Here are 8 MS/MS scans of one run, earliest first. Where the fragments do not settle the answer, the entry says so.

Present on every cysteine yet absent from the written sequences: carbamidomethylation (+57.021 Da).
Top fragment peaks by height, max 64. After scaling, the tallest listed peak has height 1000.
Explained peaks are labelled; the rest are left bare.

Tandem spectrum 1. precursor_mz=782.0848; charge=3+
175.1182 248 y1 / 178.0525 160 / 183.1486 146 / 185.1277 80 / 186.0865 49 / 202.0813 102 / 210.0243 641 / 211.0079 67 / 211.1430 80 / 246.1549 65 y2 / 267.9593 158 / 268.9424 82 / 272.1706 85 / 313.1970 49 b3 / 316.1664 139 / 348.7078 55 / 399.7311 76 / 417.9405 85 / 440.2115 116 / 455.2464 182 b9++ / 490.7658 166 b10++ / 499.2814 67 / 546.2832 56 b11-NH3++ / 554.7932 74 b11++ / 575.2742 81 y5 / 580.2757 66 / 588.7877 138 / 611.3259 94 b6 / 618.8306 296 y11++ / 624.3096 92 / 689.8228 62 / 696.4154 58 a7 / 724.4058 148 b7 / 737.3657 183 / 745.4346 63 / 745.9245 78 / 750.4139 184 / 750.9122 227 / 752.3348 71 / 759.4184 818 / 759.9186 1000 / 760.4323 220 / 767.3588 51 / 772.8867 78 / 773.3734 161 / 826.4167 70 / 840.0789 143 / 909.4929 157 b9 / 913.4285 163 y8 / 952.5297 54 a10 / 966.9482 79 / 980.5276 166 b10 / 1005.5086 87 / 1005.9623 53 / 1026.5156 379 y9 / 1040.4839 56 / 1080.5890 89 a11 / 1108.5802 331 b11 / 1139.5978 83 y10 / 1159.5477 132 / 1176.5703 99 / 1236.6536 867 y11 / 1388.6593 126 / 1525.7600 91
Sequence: VGRPSNIGQAQPIID[-18.0106]QLAEEAR
Assignment confidence: 0.85
Modifications: dehydration on D15
Calculated monoisotopic mass: 2343.2295 Da
Error: +1.3 ppm
Cleavages seen: 12 of 21

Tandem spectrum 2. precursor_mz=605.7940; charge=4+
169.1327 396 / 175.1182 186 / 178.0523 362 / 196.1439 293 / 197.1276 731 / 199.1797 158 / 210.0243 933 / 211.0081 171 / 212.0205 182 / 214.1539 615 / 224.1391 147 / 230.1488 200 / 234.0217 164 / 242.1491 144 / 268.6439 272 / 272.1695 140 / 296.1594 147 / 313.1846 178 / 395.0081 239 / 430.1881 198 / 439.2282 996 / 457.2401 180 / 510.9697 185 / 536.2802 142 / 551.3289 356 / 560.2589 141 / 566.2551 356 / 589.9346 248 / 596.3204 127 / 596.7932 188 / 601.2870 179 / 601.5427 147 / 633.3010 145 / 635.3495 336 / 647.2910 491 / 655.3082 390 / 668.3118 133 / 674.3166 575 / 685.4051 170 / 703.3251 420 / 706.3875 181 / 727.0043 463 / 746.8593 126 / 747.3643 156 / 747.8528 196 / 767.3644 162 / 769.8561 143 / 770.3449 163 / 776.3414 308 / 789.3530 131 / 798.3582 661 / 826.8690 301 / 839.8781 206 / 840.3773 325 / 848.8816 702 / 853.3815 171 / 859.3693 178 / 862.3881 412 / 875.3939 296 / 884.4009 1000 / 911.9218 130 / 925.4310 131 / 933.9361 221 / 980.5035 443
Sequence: no confident match

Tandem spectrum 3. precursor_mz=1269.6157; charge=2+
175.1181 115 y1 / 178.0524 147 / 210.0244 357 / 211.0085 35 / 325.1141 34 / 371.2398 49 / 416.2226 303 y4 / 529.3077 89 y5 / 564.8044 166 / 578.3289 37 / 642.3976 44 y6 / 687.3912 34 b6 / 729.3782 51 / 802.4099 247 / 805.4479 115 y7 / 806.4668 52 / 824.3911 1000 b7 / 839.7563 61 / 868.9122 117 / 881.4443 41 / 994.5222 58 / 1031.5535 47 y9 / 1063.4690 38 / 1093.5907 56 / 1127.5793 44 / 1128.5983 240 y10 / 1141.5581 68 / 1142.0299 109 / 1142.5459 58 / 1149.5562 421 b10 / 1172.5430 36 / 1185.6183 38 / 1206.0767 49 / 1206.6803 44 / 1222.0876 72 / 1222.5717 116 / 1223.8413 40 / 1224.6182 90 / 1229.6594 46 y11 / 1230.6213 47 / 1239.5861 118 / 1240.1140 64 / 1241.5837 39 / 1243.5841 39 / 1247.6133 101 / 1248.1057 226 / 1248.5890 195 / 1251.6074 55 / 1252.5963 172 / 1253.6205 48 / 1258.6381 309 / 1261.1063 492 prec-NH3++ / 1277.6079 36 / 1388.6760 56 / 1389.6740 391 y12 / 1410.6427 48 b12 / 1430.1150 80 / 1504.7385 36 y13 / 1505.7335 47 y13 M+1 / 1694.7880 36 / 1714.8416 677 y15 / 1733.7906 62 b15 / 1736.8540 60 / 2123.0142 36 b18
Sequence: KKGLEMDPIDCTPPEYILPGSR and a sodium ion in place of a proton (+21.982 Da), position not fixed by the fragments
Assignment confidence: 0.90

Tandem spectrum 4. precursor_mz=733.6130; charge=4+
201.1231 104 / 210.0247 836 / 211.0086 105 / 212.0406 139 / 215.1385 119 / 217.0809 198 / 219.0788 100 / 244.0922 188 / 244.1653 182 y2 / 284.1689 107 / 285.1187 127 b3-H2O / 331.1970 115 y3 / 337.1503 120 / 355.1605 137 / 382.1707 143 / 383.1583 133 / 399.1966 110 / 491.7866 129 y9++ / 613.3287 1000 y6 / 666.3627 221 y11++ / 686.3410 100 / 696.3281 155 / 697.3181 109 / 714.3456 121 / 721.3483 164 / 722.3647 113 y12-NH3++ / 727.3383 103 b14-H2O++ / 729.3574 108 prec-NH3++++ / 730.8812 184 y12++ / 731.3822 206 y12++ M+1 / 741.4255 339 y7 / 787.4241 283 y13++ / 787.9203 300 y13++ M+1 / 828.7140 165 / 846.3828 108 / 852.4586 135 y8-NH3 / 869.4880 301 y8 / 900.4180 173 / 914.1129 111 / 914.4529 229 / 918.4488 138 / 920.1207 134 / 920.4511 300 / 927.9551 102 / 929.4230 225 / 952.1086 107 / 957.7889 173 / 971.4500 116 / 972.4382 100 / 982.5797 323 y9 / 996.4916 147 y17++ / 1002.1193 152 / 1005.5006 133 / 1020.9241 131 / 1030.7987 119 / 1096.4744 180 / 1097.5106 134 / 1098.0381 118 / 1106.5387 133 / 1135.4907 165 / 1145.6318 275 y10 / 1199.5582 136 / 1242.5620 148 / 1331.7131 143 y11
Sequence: SSQSIVHSNGN[-17.0265]TYLEWYLQKPGQSPK
Assignment confidence: 0.30
Other candidates: SSQSIVHSN[-17.0265]GNTYLEWYLQKPGQSPK [0.05]
The peaks do not settle the modification site.

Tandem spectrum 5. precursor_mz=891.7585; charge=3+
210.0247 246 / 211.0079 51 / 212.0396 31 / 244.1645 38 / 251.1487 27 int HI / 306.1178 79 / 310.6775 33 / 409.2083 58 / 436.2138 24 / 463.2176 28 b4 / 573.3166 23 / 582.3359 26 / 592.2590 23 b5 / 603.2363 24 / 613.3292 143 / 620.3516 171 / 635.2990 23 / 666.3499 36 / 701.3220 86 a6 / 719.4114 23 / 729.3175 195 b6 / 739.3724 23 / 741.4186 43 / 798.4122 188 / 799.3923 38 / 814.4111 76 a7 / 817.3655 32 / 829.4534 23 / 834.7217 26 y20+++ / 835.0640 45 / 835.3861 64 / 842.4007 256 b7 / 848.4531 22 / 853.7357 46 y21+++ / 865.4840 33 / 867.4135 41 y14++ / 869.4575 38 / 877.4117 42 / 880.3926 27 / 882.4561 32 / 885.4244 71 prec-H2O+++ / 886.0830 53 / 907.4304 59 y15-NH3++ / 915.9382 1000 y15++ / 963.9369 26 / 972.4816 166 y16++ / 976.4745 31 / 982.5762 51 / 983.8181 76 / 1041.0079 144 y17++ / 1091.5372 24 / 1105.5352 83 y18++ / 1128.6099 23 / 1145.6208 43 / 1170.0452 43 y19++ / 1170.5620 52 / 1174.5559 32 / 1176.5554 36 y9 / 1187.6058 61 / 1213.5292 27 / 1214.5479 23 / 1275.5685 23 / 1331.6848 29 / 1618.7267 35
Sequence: LGYEEHIPGQTRDWNEELQTTR via the M+1 peak
Assignment confidence: 0.40

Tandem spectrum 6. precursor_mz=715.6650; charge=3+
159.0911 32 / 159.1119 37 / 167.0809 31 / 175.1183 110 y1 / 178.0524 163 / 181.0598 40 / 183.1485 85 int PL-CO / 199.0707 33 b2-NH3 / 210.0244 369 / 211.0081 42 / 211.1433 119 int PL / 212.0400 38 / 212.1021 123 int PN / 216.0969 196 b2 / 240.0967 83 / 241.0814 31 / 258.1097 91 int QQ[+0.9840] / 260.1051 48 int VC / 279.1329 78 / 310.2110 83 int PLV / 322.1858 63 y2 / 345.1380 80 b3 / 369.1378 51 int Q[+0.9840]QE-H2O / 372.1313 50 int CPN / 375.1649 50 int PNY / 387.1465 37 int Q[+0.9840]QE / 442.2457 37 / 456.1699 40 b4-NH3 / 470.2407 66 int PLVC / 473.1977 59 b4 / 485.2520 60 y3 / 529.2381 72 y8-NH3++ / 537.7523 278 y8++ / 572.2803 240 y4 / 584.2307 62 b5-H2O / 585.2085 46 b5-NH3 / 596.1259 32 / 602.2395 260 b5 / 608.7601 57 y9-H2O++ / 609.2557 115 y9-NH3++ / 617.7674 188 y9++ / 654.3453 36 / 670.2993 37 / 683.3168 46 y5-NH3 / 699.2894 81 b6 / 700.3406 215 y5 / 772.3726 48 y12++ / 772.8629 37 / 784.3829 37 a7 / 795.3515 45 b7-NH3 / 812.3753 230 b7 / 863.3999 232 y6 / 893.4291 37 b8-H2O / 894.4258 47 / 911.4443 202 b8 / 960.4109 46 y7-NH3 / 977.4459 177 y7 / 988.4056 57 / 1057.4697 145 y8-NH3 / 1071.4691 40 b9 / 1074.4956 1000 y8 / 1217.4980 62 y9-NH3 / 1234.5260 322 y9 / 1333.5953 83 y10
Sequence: SQQ[+0.9840]QEPLVCPNYQSYFR
Assignment confidence: 0.90
Modifications: deamidation on Q3
Calculated monoisotopic mass: 2143.9633 Da
Error: +4.6 ppm
Cleavages seen: 15 of 16

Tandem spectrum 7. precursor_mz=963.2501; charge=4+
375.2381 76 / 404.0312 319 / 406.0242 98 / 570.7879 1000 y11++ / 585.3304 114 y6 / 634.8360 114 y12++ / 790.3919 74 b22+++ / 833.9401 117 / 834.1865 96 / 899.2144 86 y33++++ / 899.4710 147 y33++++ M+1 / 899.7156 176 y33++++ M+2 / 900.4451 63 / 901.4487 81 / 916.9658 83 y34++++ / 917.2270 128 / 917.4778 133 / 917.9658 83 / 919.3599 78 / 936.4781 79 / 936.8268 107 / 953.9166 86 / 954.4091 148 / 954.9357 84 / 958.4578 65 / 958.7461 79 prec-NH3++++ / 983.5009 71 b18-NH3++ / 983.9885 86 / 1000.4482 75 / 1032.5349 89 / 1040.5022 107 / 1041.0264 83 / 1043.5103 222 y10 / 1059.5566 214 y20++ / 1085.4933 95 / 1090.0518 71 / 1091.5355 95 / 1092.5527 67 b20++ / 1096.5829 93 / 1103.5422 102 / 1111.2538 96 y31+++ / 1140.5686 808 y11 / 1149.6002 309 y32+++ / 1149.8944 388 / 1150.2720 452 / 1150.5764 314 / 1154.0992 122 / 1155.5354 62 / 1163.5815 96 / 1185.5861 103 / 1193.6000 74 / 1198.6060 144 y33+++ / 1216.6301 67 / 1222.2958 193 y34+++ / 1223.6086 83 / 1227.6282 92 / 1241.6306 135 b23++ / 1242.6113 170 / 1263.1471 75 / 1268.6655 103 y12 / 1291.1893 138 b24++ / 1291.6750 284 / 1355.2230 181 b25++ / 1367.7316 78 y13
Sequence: ALAFN[+0.9840]GVMFGDRPLKINHSNNAIVKPPEMTPQAAAK via the M+1 peak
Assignment confidence: 0.70
Other candidates: ALAFNGVMFGDRPLKIN[+0.9840]HSNNAIVKPPEMTPQAAAK via the M+1 peak [0.10]; ALAFNGVMFGDRPLKINHSN[+0.9840]NAIVKPPEMTPQAAAK via the M+1 peak [0.05]

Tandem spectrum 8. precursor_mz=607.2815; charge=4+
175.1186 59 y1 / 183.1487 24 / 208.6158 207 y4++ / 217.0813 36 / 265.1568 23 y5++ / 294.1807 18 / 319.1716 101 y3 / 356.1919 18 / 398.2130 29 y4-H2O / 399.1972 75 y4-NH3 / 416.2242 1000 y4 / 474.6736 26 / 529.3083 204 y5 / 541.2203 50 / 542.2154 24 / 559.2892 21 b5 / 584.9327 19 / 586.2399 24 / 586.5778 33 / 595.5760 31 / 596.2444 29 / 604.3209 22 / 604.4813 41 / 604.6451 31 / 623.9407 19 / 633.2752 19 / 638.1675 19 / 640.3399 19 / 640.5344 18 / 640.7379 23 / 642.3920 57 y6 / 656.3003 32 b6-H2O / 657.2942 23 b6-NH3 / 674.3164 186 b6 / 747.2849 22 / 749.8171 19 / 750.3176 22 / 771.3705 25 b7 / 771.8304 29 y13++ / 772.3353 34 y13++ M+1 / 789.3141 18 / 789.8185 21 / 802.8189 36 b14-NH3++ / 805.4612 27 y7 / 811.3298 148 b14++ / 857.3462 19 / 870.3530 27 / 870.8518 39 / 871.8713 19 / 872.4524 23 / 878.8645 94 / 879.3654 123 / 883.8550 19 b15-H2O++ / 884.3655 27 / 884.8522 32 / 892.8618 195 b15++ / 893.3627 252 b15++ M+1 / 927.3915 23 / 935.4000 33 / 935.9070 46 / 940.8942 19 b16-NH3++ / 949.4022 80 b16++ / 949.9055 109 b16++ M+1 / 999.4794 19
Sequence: KGLEMDPIDCTPPEYILPGSR with a calcium ion in place of two protons (+37.947 Da); the site is not settled
Assignment confidence: 0.90

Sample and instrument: Organisms in this study: Homo sapiens and Mus musculus. Proteolysis: trypsin. The instrument used was Q Exactive.